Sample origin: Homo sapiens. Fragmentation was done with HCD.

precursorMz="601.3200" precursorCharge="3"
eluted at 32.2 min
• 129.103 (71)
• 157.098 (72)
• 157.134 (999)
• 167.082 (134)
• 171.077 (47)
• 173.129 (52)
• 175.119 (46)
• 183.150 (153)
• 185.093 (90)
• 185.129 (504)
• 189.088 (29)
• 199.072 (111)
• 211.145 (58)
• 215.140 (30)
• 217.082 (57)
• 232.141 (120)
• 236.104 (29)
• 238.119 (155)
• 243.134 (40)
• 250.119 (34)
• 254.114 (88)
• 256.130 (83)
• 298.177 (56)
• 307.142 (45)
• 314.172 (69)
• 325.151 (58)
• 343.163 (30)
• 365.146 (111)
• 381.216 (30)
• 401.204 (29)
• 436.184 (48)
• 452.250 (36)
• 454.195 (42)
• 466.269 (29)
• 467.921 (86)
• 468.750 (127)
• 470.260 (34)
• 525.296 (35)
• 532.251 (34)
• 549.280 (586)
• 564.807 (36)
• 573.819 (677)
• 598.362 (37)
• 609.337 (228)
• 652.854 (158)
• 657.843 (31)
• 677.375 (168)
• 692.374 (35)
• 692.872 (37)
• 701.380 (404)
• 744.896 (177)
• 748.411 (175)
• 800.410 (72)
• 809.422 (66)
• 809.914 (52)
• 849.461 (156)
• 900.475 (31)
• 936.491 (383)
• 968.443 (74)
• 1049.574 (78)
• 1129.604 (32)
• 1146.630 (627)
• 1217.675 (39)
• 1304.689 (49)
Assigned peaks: y1 +R = 175.119 | y4 +PNY = 549.280 | y5 +K = 677.375 | y6 +A = 748.411 | y7 +T = 849.461 | y8 +S = 936.491 | y8++ = 468.750 | y9 +I = 1049.574 | y9++ = 525.296 | y10 +P = 1146.630 | y10++ = 573.819 | y11 +A = 1217.675 | y11++ = 609.337 | y12 +S = 1304.689 | y12++ = 652.854 | y13++ +P = 701.380 | y14++ +S = 744.896 | y15++ +E = 809.422 | b2 +AL = 185.129 | b3 +E = 314.172 | b4 +S = 401.204 | y4-NH3 = 532.251 | y10-NH3 = 1129.604 | y10-H2O++ = 564.807 | y13-H2O++ = 692.374 | y13-NH3++ = 692.872 | y15-H2O++ = 800.410 | a2 = 157.134 | int. SP-CO = 157.098 | int. SP-H2O = 167.082 | int. ST-H2O = 171.077 | int. PI-CO = 183.150 | int. SP = 185.093 | int. ST = 189.088 | int. ES-H2O = 199.072 | int. PI = 211.145 | int. LE-CO = 215.140 | int. ES = 217.082 | int. PSA-H2O = 238.119 | int. LE = 243.134 | int. PSA = 256.130 | int. PIS = 298.177 | int. SPSA = 343.163 | int. PSAPI = 466.269 | int. PISTA = 470.260
Assignment: ALESPSAPISTAKPNYR
Match confidence: 0.99
Not ruled out: none in contention
PTMs: none | Theoretical neutral mass: 1800.9370 Da | Matched intensity: 87% | Bonds covered: 13 of 16 | Source protein: Pro-interleukin-16 (IL16, Q14005) | Organism: Homo sapiens | Precursor neutral mass: 1800.938 Da